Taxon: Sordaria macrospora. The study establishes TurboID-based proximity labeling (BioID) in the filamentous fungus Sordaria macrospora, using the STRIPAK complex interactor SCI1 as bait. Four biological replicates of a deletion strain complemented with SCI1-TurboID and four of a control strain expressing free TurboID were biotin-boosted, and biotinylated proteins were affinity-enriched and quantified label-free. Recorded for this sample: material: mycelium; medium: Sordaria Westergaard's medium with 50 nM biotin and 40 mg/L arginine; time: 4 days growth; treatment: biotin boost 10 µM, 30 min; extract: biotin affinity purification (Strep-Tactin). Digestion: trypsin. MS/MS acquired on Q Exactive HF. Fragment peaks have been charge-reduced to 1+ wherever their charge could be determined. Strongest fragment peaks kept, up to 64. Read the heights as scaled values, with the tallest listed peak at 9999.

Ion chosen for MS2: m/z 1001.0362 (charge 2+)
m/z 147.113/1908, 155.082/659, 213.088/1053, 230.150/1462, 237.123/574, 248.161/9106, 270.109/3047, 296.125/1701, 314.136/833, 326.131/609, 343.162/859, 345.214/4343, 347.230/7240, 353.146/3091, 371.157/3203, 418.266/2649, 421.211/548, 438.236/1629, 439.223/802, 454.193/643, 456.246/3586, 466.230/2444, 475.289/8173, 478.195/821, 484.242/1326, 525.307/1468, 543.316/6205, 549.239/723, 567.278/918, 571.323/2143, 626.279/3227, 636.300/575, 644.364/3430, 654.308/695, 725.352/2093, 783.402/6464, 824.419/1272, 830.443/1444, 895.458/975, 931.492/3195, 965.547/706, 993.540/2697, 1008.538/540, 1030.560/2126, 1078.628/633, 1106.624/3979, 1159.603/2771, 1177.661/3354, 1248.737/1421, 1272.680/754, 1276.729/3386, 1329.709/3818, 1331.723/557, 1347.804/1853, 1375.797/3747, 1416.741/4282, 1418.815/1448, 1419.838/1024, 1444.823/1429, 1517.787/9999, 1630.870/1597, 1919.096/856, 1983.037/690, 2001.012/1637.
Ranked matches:
1) LTAERPDPILAVVC(triox)GAVTK, 0.90
Modifications: trioxidation on C14 | Precursor error: -1.7 ppm | Explained intensity: 47% | Backbone bonds with an ion: 12 of 18 | Source protein: Biotin carboxylase (SMACR_09567, A0A8S8ZG96) | Measured neutral mass: 2000.058 Da
Ions assigned:
m/z 147.113/1908 <y1>, 155.082/659 <?>, 213.088/1053 <int PD>, 230.150/1462 <y2-18>, 237.123/574 <?>, 248.161/9106 <y2>, 270.109/3047 <?>, 296.125/1701 <?>, 314.136/833 <?>, 326.131/609 <?>, 343.162/859 <?>, 345.214/4343 <?>, 347.230/7240 <y3>, 353.146/3091 <?>, 371.157/3203 <?>, 418.266/2649 <y4>, 421.211/548 <?>, 438.236/1629 <?>, 439.223/802 <y9-18^2>, 454.193/643 <?>, 456.246/3586 <?>, 466.230/2444 <?>, 475.289/8173 <y5>, 478.195/821 <?>, 484.242/1326 <?>, 525.307/1468 <?>, 543.316/6205 <?>, 549.239/723 <?>, 567.278/918 <?>, 571.323/2143 <b5>, 626.279/3227 <y6>, 636.300/575 <?>, 644.364/3430 <?>, 654.308/695 <?>, 725.352/2093 <y7>, 783.402/6464 <b7>, 824.419/1272 <y8>, 830.443/1444 <?>, 895.458/975 <y9>, 931.492/3195 <?>, 965.547/706 <a9>, 993.540/2697 <b9>, 1008.538/540 <y10>, 1030.560/2126 <?>, 1078.628/633 <a10>, 1106.624/3979 <b10>, 1159.603/2771 <?>, 1177.661/3354 <b11>, 1248.737/1421 <a12>, 1272.680/754 <?>, 1276.729/3386 <b12>, 1329.709/3818 <?>, 1331.723/557 <?>, 1347.804/1853 <a13>, 1375.797/3747 <b13>, 1416.741/4282 <?>, 1418.815/1448 <?>, 1419.838/1024 <?>, 1444.823/1429 <?>, 1517.787/9999 <?>, 1630.870/1597 <?>, 1919.096/856 <?>, 1983.037/690 <?>, 2001.012/1637 <?>.